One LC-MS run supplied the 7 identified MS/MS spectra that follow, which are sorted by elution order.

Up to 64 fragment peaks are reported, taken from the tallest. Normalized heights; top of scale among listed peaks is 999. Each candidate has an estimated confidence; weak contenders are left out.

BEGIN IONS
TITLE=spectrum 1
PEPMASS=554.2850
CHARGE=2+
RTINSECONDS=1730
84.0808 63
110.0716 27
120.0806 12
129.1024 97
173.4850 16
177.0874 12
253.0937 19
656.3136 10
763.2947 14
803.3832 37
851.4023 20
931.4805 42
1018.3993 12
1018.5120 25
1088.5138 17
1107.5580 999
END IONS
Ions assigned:
* 177.0874 = y2
* 851.4023 = y7
* 656.3136 = b5
* 803.3832 = b6
* 931.4805 = b7
* 1018.5120 = b8
* 1107.5580 = prec
* 84.0808 = Imm-K-NH3
* 110.0716 = Imm-H
* 120.0806 = Imm-F
Matches:
#1 KQHDFFKSA (90%)
Chemical formula: C51H74N14O14
Theoretical neutral mass: 1106.5509 Da
Mass error: +4.1 ppm

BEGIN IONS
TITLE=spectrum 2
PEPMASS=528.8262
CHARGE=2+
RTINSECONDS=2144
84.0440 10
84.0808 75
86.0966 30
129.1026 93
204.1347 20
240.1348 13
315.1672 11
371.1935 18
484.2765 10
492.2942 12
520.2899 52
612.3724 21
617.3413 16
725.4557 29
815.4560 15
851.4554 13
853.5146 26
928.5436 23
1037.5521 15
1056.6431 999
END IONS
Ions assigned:
* 204.1347 = y2
* 815.4560 = y7
* 928.5436 = y8
* 612.3724 = b5
* 725.4557 = b6
* 853.5146 = b7
* 315.1672 = y3-NH3
* 1056.6431 = prec
* 84.0440 = Imm-E-H2O
* 84.0808 = Imm-K-NH3
* 86.0966 = Imm-L/I
Matches:
#1 KLQELIQKG (90%)
Chemical formula: C47H85N13O14
Theoretical neutral mass: 1055.6339 Da
Mass error: +3.7 ppm

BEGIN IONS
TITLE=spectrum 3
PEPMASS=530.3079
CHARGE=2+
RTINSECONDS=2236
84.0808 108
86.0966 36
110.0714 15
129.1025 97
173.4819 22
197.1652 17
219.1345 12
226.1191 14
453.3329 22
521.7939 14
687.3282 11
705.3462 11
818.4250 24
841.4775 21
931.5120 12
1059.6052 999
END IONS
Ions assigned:
* 219.1345 = y2
* 705.3462 = y6
* 818.4250 = y7
* 931.5120 = y8
* 841.4775 = b7
* 687.3282 = y6-H2O
* 521.7939 = prec-NH3++
* 1059.6052 = prec
* 84.0808 = Imm-K-NH3
* 86.0966 = Imm-L/I
Matches:
#1 KLLDENKSL (90%)
Chemical formula: C46H82N12O16
Theoretical neutral mass: 1058.5972 Da
Mass error: +3.8 ppm

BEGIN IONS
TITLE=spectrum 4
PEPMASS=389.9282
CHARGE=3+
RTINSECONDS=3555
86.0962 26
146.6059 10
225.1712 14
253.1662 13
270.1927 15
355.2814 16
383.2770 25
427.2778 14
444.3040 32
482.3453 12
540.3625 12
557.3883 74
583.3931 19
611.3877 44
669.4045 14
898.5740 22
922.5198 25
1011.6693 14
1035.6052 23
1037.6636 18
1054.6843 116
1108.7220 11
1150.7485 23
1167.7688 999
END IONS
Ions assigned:
* 444.3040 = y3
* 557.3883 = y4
* 1011.6693 = y8
* 270.1927 = b2
* 383.2770 = b3
* 482.3453 = b4
* 611.3877 = b5
* 427.2778 = y3-NH3
* 540.3625 = y4-NH3
* 669.4045 = y5-NH3
* 253.1662 = b2-NH3
* 355.2814 = a3
* 583.3931 = a5
* 1167.7688 = prec
* 86.0962 = Imm-L/I
Matches:
#1 RLIVELRRL (99%)
Chemical formula: C52H98N18O12
Theoretical neutral mass: 1166.7612 Da
Mass error: +1.4 ppm

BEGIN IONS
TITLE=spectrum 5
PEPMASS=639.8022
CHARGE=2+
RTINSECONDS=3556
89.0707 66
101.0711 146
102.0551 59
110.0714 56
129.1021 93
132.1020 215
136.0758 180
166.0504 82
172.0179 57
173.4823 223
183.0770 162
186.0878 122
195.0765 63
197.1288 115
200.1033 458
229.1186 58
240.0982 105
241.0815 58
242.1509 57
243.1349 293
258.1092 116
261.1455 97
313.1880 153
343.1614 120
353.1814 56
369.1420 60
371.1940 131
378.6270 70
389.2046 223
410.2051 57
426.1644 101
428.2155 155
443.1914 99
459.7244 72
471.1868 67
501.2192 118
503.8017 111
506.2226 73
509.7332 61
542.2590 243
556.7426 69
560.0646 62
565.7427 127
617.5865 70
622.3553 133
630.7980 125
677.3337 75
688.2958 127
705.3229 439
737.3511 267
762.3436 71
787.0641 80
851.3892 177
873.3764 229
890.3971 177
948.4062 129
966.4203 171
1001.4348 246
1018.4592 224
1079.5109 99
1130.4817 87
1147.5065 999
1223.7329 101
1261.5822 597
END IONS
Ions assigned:
* 132.1020 = y1
* 261.1455 = y2
* 389.2046 = y3
* 737.3511 = y6
* 851.3892 = y7
* 966.4203 = y8
* 1079.5109 = y9
* 200.1033 = b2
* 313.1880 = b3
* 428.2155 = b4
* 542.2590 = b5
* 705.3229 = b6
* 762.3436 = b7
* 890.3971 = b8
* 1018.4592 = b9
* 1147.5065 = b10
* 243.1349 = y2-H2O
* 371.1940 = y3-H2O
* 948.4062 = y8-H2O
* 183.0770 = b2-NH3
* 410.2051 = b4-H2O
* 688.2958 = b6-NH3
* 873.3764 = b8-NH3
* 1001.4348 = b9-NH3
* 1130.4817 = b10-NH3
* 630.7980 = prec-H2O++
* 186.0878 = int(GQ)
* 229.1186 = int(LD)
* 240.0982 = int(QE-H2O)
* 242.1509 = int(QL)
* 258.1092 = int(QE)
* 343.1614 = int(LDN)
* 443.1914 = int(GQQE)
* 506.2226 = int(LDNY)
* 101.0711 = Imm-Q
* 102.0551 = Imm-E
* 136.0758 = Imm-Y
Matches:
#1 AQLDNYGQQEL (99%)
Chemical formula: C54H83N15O21
Theoretical neutral mass: 1277.5888 Da
Mass error: +0.8 ppm

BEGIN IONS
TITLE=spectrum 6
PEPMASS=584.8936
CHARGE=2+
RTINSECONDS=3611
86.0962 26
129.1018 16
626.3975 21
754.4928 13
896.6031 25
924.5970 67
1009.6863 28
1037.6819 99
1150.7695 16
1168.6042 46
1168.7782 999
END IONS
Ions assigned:
* 626.3975 = b5
* 754.4928 = b6
* 924.5970 = b8
* 1037.6819 = b9
* 896.6031 = a8
* 1009.6863 = a9
* 1168.7782 = prec
* 86.0962 = Imm-L/I
Matches:
#1 RLLKDKGLLL (90%)
Chemical formula: C54H101N15O13
Theoretical neutral mass: 1167.7703 Da
Mass error: +2.0 ppm

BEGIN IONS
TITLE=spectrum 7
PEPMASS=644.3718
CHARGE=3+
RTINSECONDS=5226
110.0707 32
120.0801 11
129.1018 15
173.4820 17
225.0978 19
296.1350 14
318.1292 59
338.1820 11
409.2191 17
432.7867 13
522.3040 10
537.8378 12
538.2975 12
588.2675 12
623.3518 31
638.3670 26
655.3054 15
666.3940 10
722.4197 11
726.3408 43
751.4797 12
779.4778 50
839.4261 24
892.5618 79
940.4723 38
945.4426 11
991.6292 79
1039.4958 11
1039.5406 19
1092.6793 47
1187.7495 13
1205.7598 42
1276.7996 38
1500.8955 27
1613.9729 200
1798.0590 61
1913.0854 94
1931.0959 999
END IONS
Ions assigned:
* 318.1292 = y3
* 655.3054 = y6
* 726.3408 = y7
* 839.4261 = y8
* 940.4723 = y9
* 1039.5406 = y10
* 666.3940 = b6
* 779.4778 = b7
* 892.5618 = b8
* 991.6292 = b9
* 1092.6793 = b10
* 1205.7598 = b11
* 1276.7996 = b12
* 1500.8955 = b14
* 1613.9729 = b15
* 1798.0590 = b17
* 537.8378 = b10-H2O++
* 1187.7495 = b11-H2O
* 751.4797 = a7
* 638.3670 = prec-H2O+++
* 1931.0959 = prec
* 225.0978 = int(SH)
* 296.1350 = int(ASH)
* 338.1820 = int(LSH)
* 409.2191 = int(LASH)
* 110.0707 = Imm-H
Matches:
#1 KLLSHSLLVTLASHLPSD (99%)
Chemical formula: C87H147N23O26
Theoretical neutral mass: 1930.0888 Da
Mass error: +2.5 ppm

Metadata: Taxonomy: Homo sapiens. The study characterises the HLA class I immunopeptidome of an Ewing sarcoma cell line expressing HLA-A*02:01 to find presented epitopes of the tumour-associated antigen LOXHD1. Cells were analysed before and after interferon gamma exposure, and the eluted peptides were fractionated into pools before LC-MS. Was there a digestion step? No, the peptides were measured without protease treatment. Which instrument? Orbitrap Fusion.